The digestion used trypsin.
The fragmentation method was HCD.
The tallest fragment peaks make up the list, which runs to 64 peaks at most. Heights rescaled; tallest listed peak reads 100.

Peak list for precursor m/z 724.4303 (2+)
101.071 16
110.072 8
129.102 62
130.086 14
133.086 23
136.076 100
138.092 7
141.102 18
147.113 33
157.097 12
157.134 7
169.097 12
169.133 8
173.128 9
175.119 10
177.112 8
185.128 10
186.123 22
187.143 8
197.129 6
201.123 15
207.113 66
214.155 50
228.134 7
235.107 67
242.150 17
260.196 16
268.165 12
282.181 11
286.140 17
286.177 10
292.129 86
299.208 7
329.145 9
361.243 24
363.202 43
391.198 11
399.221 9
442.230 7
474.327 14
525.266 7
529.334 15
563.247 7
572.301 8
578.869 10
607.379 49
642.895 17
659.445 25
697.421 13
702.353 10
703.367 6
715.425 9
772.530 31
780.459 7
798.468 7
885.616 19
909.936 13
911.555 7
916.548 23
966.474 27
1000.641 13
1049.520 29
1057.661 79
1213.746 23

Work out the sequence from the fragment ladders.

A precursor at m/z 724.4303 with charge 2+ means a neutral mass of 1446.846 Da.

Stepping through the y ions from the C-terminus, beginning from water plus a proton (19.018):
y1 147.113: +128.095 = K
y2 260.196: +113.083 = L/I
y3 361.243: +101.047 = T
y4 474.327: +113.084 = L/I
y5 659.445: +185.118 = K(+57.02)
y6 772.530: +113.085 = L/I
y7 885.616: +113.086 = L/I
y8 1000.641: +115.025 = D
y9 1057.661: +57.020 = G
y 1213.746: +156.085 = a gap that may be R, or G + V (this step gives no order)
The gap from the last y ion to the whole peptide (MH+) is 234.11, which corresponds to a gap that may be A + Y, or F + S, or H + P (this step gives no order)

From a start of one proton (1.007), the b ions read from the N-terminal end:
b2 235.107: +234.100 = a gap that may be A + Y, or F + S, or H + P (this step gives no order)
b3 292.129: +57.022 = G
b4 391.198: +99.069 = V
b6 563.247: +172.049 = a gap that may be D + G (this step gives no order)

These singly charged ions give only part of the sequence: {234.100}GVGDLLK[Carbamidomethyl]LTLK. Mass does not tell L from I, so L stands for either.

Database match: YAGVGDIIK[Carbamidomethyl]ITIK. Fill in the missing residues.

YA weighs 234.100, for the gap of 234.100.
Its calculated mass is 1446.845 Da, and the precursor gives 1446.846.

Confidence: 90%
Peaks accounted for:
mz,ion
147.113,y1
260.196,y2
361.243,y3
474.327,y4
659.445,y5
772.530,y6
885.616,y7
1000.641,y8
1057.661,y9
529.334,y9(2+)
578.869,y10(2+)
1213.746,y11
607.379,y11(2+)
642.895,y12(2+)
235.107,b2
292.129,b3
391.198,b4
563.247,b6
129.102,y1-H2O
130.086,y1-NH3
207.113,a2
363.202,a4
715.425,prec-H2O(2+)
157.097,internal GV
228.134,internal AGV
286.140,internal GDI
299.208,internal IK[Carbamidomethyl]
329.145,internal GVGD
399.221,internal GDII
136.076,imm Y